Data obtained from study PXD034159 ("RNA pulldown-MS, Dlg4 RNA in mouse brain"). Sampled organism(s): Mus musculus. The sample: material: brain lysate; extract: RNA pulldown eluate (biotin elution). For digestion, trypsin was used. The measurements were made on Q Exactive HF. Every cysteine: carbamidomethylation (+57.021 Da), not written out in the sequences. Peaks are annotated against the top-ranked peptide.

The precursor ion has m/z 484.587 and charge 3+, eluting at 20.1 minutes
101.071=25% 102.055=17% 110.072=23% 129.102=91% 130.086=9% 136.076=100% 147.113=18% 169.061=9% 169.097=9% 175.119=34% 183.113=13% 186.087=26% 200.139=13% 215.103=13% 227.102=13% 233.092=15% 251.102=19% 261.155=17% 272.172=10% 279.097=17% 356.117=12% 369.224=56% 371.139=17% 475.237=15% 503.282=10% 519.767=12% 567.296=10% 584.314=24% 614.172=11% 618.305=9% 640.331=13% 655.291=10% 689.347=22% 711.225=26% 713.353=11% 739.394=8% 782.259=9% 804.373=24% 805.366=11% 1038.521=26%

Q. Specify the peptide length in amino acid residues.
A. Its length is 13 residues.

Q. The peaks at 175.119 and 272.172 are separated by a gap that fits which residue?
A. A difference of 97.053 is observed; it matches proline (P), residue mass 97.053.

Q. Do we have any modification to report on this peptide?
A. Yes, report deamidation on Q8.

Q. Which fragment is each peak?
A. [(175.119, "y1"), (272.172, "y2"), (369.224, "y3"), (584.314, "y5"), (713.353, "y6"), (1038.521, "y9"), (519.767, "y9 2+"), (215.103, "b2"), (640.331, "b6"), (739.394, "b7"), (101.071, "immonium Q"), (102.055, "immonium E")]

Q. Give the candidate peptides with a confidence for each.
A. VDAKPEVQ[Deamidated]SQPPR
Conf.: very strong, 98%

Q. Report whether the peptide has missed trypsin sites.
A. Missed sites: 0.

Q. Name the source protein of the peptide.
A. Ras GTPase-activating protein-binding protein 2 (G3bp2, P97379), residues 278 to 290.

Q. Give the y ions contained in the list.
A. y1, y2, y3, y5, y6 and y9.

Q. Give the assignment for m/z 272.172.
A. The ion observed at m/z 272.172 is y2. It represents the last 2 residues (PR), charge 1+.